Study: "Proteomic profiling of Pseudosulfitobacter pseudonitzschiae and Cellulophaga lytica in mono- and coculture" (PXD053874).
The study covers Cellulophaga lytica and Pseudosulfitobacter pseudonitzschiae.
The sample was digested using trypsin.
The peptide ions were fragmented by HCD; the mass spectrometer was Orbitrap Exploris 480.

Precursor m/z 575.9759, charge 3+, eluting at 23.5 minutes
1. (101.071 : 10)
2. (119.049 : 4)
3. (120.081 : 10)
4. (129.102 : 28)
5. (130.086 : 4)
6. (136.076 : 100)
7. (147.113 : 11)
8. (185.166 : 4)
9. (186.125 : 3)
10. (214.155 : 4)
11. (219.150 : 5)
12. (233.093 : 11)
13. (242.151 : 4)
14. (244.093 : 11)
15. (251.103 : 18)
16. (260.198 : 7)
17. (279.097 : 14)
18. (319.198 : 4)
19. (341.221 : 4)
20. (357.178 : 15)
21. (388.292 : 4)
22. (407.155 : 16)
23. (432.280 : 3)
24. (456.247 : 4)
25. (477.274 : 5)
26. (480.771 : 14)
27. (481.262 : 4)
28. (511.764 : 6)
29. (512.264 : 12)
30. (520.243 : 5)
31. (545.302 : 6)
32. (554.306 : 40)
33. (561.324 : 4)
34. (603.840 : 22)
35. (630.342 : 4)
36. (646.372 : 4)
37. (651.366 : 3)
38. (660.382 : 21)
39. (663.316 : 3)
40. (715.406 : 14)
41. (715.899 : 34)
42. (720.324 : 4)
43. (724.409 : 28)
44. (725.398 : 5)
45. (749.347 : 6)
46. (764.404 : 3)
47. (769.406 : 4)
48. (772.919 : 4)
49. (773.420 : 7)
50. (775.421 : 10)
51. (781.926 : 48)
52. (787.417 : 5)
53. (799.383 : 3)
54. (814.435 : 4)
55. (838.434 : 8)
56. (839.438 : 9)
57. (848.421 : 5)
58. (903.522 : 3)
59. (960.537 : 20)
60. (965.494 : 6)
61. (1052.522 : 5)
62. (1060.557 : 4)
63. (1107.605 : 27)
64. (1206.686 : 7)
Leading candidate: YDQLVFGKEEEKLK
Confidence in the match: 99%
Modifications: none | Molecular formula: C79H124N18O25 | Precursor error: +4.3 ppm | Explained intensity: 81% | Bonds covered: 12 of 13 | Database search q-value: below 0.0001 | Source protein: (P)ppGpp synthetase I, SpoT/RelA (Celly_0277, F0RH74) | Protein's organism: Cellulophaga lytica | Neutral mass: 1724.906 Da | Order taken from the database: none
Ions assigned: 147.113 y1; 260.198 y2; 388.292 y3; 646.372 y5; 775.421 y6; 903.522 y7; 960.537 y8; 480.771 y8²⁺; 1107.605 y9; 554.306 y9²⁺; 1206.686 y10; 603.840 y10²⁺; 660.382 y11²⁺; 724.409 y12²⁺; 781.926 y13²⁺; 279.097 b2; 407.155 b3; 520.243 b4; 129.102 y1-H2O; 130.086 y1-NH3; 545.302 y9-H2O²⁺; 715.406 y12-H2O²⁺; 715.899 y12-NH3²⁺; 772.919 y13-H2O²⁺; 773.420 y13-NH3²⁺; 749.347 b6-NH3; 251.103 a2; 186.125 internal-GK; 214.155 internal-QL-CO; 242.151 internal-QL; 244.093 internal-DQ; 341.221 internal-QLV; 357.178 internal-DQL; 456.247 internal-DQLV; 101.071 immonium Q; 120.081 immonium F; 136.076 immonium Y
Probably co-isolated: LKTDVETVNYEITAK (3+, m/z 575.31): 319.198 y3; 432.280 y4; 561.324 y5; 787.417 b7; 838.434 y7